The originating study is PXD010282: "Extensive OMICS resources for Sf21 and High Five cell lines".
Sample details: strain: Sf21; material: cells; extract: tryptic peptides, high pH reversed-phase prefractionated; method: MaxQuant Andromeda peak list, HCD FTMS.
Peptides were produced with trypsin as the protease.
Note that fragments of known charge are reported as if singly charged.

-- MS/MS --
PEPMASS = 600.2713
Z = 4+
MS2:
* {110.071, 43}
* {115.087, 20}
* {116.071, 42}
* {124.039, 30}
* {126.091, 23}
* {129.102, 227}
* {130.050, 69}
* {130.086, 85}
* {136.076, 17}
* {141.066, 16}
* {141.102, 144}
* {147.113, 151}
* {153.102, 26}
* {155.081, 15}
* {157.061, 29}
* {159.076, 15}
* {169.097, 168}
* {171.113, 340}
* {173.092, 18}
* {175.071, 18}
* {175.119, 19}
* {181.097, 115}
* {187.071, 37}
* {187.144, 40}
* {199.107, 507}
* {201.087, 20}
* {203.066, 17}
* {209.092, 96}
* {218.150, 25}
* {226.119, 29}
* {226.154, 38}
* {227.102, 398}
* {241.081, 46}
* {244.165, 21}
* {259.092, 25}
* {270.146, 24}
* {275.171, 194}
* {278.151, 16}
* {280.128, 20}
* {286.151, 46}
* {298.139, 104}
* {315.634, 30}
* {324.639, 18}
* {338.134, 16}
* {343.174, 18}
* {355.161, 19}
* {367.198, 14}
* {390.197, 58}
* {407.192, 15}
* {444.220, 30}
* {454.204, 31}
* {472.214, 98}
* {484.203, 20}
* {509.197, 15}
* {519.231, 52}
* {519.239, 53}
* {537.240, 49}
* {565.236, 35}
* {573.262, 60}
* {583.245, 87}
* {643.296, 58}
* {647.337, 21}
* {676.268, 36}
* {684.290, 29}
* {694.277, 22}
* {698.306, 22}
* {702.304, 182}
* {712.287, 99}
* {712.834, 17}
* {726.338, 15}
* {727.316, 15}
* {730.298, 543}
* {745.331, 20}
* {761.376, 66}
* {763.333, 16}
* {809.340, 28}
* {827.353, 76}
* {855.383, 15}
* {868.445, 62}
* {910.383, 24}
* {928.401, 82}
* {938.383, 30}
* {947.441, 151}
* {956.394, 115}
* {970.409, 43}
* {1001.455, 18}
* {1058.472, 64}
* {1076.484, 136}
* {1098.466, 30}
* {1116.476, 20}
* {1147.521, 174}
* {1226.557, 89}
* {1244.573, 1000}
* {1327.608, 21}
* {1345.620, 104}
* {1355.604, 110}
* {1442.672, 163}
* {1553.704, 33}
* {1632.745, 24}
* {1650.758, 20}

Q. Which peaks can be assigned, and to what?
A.
  129.102 y1-H2O
  130.086 y1-NH3
  141.102 int PA-CO
  147.113 y1
  159.076 int GE-CO
  169.097 int PA
  171.113 int PT-CO
  173.092 int AE-CO
  181.097 int PT-H2O
  187.071 int GE
  199.107 int PT
  201.087 int AE
  209.092 int EP-H2O
  218.150 y2
  227.102 int EP
  241.081 int EE-H2O
  259.092 int EE
  270.146 int TPA
  275.171 y3
  280.128 int PAE-H2O
  286.151 b2
  298.139 int PAE
  343.174 b3
  355.161 int PAEG
  367.198 int PTPA
  390.197 y4
  444.220 a4
  454.204 b4-H2O
  472.214 b4
  484.203 int PAEGE
  519.239 y5
  583.245 b5-H2O
  647.337 y6
  702.304 a6
  712.287 b6-H2O
  712.834 y14-H2O^2+
  730.298 b6
  761.376 y7
  809.340 b7-H2O
  827.353 b7
  928.401 a8
  938.383 b8-H2O
  947.441 y9
  956.394 b8
  1058.472 y10-H2O
  1076.484 y10
  1147.521 y11
  1226.557 y12-H2O
  1244.573 y12
  1327.608 y13-H2O
  1345.620 y13
  1442.672 y14
  1553.704 y15-H2O
  1650.758 y16-H2O

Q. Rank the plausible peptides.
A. ERGEEEPEPTPAEGENKEDGAK - 99%

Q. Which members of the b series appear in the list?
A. b2, b3, b4, b6, b7 and b8.

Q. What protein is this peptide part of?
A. Heterogeneous nuclear ribonucleoprotein U-like protein 1 isoform X1 (LOC118276712, A0A9R0DYA4, Spodoptera frugiperda), residues 611 to 632.

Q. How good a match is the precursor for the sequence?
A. Calculated m/z 600.2715 implies an error of -0.3 ppm.